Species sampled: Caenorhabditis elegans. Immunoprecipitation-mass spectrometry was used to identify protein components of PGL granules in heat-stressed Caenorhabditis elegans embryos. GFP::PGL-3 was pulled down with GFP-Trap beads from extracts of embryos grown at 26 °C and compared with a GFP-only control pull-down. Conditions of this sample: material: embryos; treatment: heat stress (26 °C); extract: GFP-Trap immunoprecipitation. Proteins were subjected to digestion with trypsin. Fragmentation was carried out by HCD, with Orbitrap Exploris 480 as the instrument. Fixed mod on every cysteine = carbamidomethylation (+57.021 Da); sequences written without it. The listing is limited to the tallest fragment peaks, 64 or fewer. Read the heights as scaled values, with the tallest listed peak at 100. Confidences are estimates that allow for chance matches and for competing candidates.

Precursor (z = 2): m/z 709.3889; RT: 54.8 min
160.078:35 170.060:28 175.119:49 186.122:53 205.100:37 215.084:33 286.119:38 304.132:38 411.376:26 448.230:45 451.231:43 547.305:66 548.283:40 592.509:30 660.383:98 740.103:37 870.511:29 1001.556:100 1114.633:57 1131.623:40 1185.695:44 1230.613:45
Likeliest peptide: MTALNNLLVLCR, 0.99
Modified residues: only the fixed ones
Elemental formula: C60H108N18O17S2
Calculated mass: 1416.7581 Da
Precursor error: +3.6 ppm
Matched intensity: 60%
Cleavages seen: 7 of 11
Measured neutral mass: 1416.763 Da
Stretches of unproven order: M1-T2, N5-L7, L10-C11
Matched peaks: y1+ (175.119), y3+ (448.230), y4+ (547.305), y5+ (660.383), y8+ (1001.556), y9+ (1114.633), y10+ (1185.695), b3+ (304.132), b2-H2O+ (215.084), b3-H2O+ (286.119), a2+ (205.100)